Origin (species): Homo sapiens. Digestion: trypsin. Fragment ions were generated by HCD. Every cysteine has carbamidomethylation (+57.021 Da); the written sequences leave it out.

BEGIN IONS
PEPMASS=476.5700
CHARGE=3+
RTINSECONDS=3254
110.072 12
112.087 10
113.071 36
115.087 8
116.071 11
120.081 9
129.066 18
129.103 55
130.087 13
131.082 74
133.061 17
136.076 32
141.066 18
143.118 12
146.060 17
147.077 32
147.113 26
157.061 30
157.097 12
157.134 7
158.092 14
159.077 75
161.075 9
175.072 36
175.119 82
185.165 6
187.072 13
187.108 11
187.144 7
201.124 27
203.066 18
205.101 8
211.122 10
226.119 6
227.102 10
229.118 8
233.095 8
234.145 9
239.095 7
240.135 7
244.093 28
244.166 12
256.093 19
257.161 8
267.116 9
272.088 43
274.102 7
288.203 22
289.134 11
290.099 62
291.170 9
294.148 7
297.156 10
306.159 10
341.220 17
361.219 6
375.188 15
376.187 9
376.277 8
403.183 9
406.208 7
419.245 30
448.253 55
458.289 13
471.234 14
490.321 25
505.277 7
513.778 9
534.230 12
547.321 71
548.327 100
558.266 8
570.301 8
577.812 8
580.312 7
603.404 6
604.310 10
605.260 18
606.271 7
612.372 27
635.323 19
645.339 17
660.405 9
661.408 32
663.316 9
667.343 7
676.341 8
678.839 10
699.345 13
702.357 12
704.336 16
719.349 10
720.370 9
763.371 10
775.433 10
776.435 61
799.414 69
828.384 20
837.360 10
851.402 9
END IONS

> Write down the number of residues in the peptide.
Peptide length = 13 residues.

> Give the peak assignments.
112.087 immonium R-NH3, 131.082 a2+, 141.066 b2-H2O+, 158.092 y1-NH3+, 159.077 b2+, 175.119 y1+, 256.093 b3-H2O+, 274.102 b3+, 289.134 y2-NH3+, 306.159 y2+, 419.245 y3+, 471.234 int(DQAR), 513.778 y9++, 577.812 y10++, 635.323 y11++, 645.339 y5+, 678.839 y12++, 702.357 y6+, 799.414 y7+

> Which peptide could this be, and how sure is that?
* ASDQARPGPEIMR (prob. 0.90)
Likely co-fragmented peptide: SSDIVSSVR (2+), giving 175.072 b2+, 290.099 b3+, 361.219 y3+, 403.183 b4+, 448.253 y4+, 547.321 y5+, 660.405 y6+, 775.433 y7+